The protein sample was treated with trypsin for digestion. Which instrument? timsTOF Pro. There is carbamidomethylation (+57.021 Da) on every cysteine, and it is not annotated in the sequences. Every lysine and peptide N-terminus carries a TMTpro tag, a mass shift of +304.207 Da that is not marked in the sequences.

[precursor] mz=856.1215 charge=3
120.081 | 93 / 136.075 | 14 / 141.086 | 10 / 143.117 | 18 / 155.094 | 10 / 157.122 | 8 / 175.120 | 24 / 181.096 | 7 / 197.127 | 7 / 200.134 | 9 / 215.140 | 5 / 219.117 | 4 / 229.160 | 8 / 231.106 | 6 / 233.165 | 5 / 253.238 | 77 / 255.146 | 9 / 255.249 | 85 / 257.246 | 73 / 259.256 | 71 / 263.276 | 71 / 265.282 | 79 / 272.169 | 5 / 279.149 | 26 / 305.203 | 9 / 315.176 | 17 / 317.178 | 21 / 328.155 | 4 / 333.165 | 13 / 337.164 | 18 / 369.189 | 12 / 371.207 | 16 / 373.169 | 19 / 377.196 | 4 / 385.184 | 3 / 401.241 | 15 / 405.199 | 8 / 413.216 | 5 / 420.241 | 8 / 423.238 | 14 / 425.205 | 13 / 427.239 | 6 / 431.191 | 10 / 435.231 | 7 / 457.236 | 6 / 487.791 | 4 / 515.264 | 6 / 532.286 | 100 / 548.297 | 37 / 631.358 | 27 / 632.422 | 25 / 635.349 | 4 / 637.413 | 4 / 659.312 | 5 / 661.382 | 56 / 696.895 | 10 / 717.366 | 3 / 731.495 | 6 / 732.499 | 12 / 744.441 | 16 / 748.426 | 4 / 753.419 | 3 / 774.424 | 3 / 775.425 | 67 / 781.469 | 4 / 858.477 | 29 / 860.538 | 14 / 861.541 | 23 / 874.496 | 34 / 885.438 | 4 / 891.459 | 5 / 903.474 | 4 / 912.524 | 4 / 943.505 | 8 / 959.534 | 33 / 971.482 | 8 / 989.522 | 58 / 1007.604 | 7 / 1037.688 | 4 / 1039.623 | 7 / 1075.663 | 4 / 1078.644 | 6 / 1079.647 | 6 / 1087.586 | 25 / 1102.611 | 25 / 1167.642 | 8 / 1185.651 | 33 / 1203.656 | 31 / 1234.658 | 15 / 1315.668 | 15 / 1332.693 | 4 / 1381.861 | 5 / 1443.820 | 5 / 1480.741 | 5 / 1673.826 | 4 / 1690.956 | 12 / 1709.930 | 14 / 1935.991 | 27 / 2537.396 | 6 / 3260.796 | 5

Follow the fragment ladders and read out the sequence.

The precursor ion at m/z 856.1215 carries charge 3+, so its neutral mass is 2565.343 Da.

y ions in order from the C-terminus, measured from water plus a proton (19.018):
y1 175.120: +156.102 = R
y2 272.169: +97.049 = P
y3 435.231: +163.062 = Y
y4 532.286: +97.055 = P
y5 631.358: +99.072 = V
y6 744.441: +113.083 = L/I
y7 858.477: +114.036 = N
y8 959.534: +101.057 = T
y9 1087.586: +128.052 = Q
y10 1234.658: +147.072 = F
From the final y ion to the whole peptide (MH+): 1331.69 = a stretch that the mass alone does not identify

b series, read from the N-terminus, starting from a proton (1.007):
b1 420.241: +419.234 = D with the terminal +304.21
b(n) 548.297: +128.056 = tentatively Q, or A + G, order unknown
b(n) 661.382: +113.085 = L/I
b(n) 775.425: +114.043 = N
b(n) 874.496: +99.071 = V
b(n) 989.522: +115.026 = D
b(n) 1102.611: +113.089 = L/I
b(n) 1203.656: +101.045 = T
b(n) 1332.693: +129.037 = E
b(n) 1935.991: +603.298 = a stretch that the mass alone does not identify

Putting the steps together: D[128.056]LNVDLTEFQTNLVPYPR. This is not a full sequence. Any L could be I.

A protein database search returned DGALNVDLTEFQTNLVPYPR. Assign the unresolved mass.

128.056: GA, 128.059 by calculation
Whole peptide: calculated 2565.340 Da, measured 2565.343.

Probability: 99%
Peak annotations: 120.081 Imm-F, 136.075 Imm-Y, 175.120 y1, 197.127 int(VP), 215.140 int(LT), 255.146 y2-NH3, 272.169 y2, 420.241 b1, 435.231 y3, 515.264 y4-NH3, 532.286 y4, 548.297 b3, 631.358 y5, 661.382 b4, 744.441 y6, 775.425 b5, 858.477 y7, 874.496 b6, 959.534 y8, 989.522 b7, 1087.586 y9, 1102.611 b8, 1185.651 b9-H2O, 1203.656 b9, 1234.658 y10, 1315.668 b10-NH3, 1332.693 b10, 1935.991 b15